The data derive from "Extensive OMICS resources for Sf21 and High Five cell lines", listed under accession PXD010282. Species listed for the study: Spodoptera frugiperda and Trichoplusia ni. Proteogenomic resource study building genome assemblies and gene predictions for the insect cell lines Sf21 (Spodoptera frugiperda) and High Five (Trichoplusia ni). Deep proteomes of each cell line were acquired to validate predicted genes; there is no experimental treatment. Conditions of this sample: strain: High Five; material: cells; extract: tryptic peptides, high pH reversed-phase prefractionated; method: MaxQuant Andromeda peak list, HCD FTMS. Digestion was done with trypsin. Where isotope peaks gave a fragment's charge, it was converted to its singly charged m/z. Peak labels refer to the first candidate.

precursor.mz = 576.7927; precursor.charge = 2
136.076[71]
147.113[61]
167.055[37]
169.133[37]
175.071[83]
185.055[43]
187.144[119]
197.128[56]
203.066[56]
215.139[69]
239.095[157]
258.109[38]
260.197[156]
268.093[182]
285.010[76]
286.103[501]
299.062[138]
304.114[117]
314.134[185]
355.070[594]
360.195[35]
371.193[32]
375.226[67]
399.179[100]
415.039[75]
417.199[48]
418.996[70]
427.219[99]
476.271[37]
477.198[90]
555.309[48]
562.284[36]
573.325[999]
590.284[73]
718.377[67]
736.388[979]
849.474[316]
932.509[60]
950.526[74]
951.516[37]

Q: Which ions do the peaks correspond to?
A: [(573.325, "y(5)"), (736.388, "y(6)"), (286.103, "b(3)-18"), (849.474, "y(7)"), (314.134, "PTD internal"), (260.197, "y(2)"), (187.144, "TL-28 internal"), (304.114, "b(3)"), (427.219, "PTDI internal"), (477.198, "YPTD internal"), (175.071, "a(2)"), (950.526, "y(8)"), (136.076, "Imm-Y"), (215.139, "TL internal"), (718.377, "y(6)-18"), (375.226, "y(3)"), (147.113, "y(1)"), (932.509, "y(8)-18"), (203.066, "b(2)"), (197.128, "TL-18 internal"), (417.199, "b(4)"), (555.309, "y(5)-18"), (185.055, "b(2)-18"), (476.271, "y(4)")]

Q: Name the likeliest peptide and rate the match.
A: {"DSTLYPTDIK": "99%"}

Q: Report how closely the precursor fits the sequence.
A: The calculated m/z comes out at 576.7928, for an error of -0.1 ppm.

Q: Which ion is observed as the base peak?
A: Ion: y(5). m/z: 573.325. Corresponds to the last 5 residues (PTDIK), charge 1+.

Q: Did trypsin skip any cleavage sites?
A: Zero missed sites.

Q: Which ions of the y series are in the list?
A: y1, y2, y3, y4, y5, y6, y7 and y8.